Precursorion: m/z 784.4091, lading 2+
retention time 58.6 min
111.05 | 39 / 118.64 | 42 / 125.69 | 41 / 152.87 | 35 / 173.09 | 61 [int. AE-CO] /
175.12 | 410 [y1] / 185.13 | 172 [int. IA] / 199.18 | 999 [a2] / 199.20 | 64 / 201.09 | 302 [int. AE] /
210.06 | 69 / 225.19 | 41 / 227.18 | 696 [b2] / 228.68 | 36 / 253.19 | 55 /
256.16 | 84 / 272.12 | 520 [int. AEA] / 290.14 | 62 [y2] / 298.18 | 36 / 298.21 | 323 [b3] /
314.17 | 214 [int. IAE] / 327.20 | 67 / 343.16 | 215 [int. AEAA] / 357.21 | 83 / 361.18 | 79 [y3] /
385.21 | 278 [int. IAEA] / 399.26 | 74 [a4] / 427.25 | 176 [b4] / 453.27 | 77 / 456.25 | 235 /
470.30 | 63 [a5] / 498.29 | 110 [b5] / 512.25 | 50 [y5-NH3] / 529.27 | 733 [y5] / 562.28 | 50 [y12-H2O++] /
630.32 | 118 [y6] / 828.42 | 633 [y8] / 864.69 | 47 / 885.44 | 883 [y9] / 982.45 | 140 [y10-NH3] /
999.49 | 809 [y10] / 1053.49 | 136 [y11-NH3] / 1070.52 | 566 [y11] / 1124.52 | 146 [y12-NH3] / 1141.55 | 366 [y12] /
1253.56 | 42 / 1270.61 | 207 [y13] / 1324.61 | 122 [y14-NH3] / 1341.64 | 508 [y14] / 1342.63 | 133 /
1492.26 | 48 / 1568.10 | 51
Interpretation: IIAEAANGPTTPAADR
Confidence: 0.99
Mods: none
Molecular formula: C66H110N20O24
Theoretical neutral mass: 1566.8002 Da
Cleavages seen: 12 of 15
Protein match: Glutamate dehydrogenase (gdh-1, Q23621)
Position in protein: 380-395
Taxon: Caenorhabditis elegans
Neutral mass: 1566.804 Da

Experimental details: Species listed for the study: Caenorhabditis elegans and Homo sapiens. Proteolysis was carried out with trypsin. Spectra from Q Exactive HF, fragmentation method HCD.